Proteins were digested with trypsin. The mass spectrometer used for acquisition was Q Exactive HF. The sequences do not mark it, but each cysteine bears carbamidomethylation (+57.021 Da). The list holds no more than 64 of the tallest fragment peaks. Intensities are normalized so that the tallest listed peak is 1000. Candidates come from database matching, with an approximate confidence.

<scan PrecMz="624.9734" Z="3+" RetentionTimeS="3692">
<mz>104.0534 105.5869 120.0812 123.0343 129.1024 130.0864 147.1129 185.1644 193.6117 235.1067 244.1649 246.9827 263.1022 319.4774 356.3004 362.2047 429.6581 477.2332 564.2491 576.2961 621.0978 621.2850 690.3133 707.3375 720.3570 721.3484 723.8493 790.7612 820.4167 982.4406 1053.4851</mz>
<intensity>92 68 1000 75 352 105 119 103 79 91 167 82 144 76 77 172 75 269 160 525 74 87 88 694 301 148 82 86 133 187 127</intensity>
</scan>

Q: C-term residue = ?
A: It is lysine (K).

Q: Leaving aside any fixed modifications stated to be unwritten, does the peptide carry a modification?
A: No modifications to list.

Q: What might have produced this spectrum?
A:
* KTDFEVFDALMVDSQK | 0.99

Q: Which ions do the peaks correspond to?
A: 104.0534 is immonium M; 120.0812 is immonium F; 129.1024 is y1-H2O; 130.0864 is y1-NH3; 147.1129 is y1; 235.1067 is DF-CO internal; 263.1022 is DF internal; 362.2047 is y3; 477.2332 is y4; 576.2961 is y5; 621.2850 is b5; 690.3133 is y6-NH3; 707.3375 is y6; 720.3570 is b6; 820.4167 is y7; 982.4406 is b8; 1053.4851 is b9

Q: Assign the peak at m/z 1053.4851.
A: m/z 1053.4851 represents b9, namely the first 9 residues (KTDFEVFDA), charge 1+.

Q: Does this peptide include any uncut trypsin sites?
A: missed=1; after K1.